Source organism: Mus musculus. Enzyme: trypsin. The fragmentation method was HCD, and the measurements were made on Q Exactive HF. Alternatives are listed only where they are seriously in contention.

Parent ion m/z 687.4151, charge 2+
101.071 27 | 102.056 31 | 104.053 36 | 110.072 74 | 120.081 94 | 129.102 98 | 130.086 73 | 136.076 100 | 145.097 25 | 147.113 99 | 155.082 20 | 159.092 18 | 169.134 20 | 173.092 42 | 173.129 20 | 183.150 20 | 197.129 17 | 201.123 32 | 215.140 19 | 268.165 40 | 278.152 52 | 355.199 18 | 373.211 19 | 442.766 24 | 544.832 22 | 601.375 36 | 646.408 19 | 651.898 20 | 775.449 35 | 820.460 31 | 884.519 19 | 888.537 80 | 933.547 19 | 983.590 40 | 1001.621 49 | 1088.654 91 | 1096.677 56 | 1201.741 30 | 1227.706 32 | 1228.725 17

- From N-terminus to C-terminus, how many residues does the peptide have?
  Length: 12 residues.

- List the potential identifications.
  ATLSLLERVLMK
Estimated confidence: very high, 99%

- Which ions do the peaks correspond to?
  m/z 102.056: E immonium
m/z 104.053: M immonium
m/z 129.102: y1-H2O
m/z 130.086: y1-NH3
m/z 145.097: a2
m/z 147.113: y1
m/z 155.082: b2-H2O
m/z 173.092: b2
m/z 173.129: int LS-CO
m/z 197.129: int TL-H2O
m/z 201.123: int LS
m/z 215.140: int TL
m/z 268.165: b3-H2O
m/z 278.152: y2
m/z 355.199: b4-H2O
m/z 373.211: b4
m/z 442.766: b8^2
m/z 544.832: y9^2
m/z 601.375: y10^2
m/z 646.408: y5
m/z 651.898: y11^2
m/z 775.449: y6
m/z 884.519: b8
m/z 888.537: y7
m/z 983.590: b9
m/z 1001.621: y8
m/z 1088.654: y9
m/z 1096.677: b10
m/z 1201.741: y10
m/z 1227.706: b11

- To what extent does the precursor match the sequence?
  Theory gives m/z 687.4129; the error is then +3.2 ppm.

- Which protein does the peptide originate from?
  Calcium-dependent secretion activator 1 (Cadps, Q80TJ1), residues 814 to 825; it is shared, with other genes numbering 1.

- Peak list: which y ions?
  y1, y2, y5, y6, y7, y8, y9, y10 and y11.